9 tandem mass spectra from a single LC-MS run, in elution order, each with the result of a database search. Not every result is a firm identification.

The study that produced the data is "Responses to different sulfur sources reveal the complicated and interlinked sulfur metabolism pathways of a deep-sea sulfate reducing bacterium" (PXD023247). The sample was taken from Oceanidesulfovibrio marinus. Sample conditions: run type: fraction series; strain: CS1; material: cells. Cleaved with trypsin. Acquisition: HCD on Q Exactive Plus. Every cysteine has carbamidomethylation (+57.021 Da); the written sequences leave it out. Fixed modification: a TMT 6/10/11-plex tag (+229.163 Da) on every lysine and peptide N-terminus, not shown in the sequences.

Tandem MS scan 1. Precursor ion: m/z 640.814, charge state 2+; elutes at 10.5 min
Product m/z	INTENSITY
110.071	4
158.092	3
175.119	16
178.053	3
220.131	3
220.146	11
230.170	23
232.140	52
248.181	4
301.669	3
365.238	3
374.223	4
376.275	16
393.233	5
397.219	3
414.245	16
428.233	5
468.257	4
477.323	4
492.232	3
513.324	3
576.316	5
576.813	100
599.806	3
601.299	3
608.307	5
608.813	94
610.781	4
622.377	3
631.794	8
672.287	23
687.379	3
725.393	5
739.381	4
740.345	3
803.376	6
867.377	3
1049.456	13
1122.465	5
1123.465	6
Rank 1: M[+15.9949]DM[+15.9949]VEPAAR (50%); alternatively something unlisted (50%)
Precursor neutral mass: 1279.613 Da
Interpreted peaks: [(158.092, "y1-NH3"), (175.119, "y1"), (230.170, "cleaved tag"), (397.219, "y4-NH3"), (414.245, "y4"), (428.233, "b2-CH4SO"), (492.232, "b2"), (608.813, "prec-CH4SO 2+"), (725.393, "y7-CH4SO"), (803.376, "b5-CH4SO"), (867.377, "b5")]

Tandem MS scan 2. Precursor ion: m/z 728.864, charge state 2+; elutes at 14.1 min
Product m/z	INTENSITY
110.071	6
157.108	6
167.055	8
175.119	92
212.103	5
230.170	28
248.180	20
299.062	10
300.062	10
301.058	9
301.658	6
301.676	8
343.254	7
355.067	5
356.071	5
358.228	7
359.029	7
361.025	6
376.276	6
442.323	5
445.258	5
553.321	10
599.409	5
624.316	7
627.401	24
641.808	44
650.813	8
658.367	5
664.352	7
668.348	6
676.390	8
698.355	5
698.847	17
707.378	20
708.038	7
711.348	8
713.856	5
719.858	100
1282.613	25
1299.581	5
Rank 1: no confident match
Precursor neutral mass: 1455.713 Da

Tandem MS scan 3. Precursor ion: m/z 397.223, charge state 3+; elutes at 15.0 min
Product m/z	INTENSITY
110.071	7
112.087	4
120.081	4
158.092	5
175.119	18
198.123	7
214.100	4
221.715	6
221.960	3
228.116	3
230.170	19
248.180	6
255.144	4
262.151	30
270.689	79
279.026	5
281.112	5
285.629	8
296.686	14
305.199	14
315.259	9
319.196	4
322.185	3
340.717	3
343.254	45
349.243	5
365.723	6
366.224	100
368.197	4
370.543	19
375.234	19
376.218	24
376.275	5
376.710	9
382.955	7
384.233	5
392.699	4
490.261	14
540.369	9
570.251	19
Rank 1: not identified
Precursor neutral mass: 1188.647 Da

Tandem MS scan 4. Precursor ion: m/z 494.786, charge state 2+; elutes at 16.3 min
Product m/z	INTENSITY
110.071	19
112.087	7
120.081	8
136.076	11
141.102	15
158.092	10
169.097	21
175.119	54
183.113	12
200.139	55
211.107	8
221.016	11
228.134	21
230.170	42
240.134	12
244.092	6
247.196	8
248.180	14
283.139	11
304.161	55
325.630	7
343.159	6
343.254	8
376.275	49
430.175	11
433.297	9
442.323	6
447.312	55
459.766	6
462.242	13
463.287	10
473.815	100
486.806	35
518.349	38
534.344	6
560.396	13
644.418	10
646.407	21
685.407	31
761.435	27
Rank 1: no peptide assigned
Precursor neutral mass: 987.557 Da

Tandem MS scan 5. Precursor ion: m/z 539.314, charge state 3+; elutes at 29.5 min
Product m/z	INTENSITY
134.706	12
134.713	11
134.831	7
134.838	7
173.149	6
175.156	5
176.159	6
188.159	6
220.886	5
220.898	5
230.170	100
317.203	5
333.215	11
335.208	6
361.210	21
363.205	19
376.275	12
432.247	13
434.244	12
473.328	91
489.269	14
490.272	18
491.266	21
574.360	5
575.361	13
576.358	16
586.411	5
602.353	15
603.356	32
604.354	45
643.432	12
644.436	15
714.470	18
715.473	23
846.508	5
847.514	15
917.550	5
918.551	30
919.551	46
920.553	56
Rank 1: no confident match
Precursor neutral mass: 1614.920 Da

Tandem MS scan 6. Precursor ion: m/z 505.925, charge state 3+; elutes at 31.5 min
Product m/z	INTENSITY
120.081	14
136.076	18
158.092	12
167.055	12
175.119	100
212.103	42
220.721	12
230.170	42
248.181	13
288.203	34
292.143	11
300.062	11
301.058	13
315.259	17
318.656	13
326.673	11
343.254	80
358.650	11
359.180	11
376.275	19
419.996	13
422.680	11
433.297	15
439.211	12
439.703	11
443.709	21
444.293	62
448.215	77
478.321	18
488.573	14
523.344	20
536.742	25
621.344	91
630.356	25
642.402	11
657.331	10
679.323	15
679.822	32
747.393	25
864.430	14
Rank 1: not identified
Precursor neutral mass: 1514.753 Da

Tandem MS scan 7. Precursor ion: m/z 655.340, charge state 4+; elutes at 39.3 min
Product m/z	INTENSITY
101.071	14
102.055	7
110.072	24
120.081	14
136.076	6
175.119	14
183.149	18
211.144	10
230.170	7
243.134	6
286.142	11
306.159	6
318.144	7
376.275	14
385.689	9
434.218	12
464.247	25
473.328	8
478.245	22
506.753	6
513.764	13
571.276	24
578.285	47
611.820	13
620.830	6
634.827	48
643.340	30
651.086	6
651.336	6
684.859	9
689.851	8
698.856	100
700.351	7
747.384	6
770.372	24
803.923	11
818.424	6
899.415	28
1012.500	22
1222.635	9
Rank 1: unidentified
Precursor neutral mass: 2617.331 Da

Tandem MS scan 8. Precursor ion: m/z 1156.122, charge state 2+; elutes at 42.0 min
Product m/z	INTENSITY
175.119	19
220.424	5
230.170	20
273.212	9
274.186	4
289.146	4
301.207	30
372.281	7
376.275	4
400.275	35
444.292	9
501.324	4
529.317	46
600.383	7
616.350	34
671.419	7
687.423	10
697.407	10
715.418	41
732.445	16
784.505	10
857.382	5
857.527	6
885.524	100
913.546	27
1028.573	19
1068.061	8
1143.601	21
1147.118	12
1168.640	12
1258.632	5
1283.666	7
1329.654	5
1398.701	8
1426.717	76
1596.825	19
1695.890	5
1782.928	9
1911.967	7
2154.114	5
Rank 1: not identified
Precursor neutral mass: 2310.229 Da

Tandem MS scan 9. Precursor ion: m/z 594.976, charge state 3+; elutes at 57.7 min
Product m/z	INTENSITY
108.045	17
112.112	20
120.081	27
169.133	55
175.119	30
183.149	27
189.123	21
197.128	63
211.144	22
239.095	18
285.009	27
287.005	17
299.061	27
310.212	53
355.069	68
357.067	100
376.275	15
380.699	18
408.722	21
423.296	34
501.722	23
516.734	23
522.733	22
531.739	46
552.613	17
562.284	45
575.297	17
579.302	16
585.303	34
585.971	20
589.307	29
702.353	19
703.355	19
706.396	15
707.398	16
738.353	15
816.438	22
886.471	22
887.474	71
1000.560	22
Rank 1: no peptide assigned
Precursor neutral mass: 1781.906 Da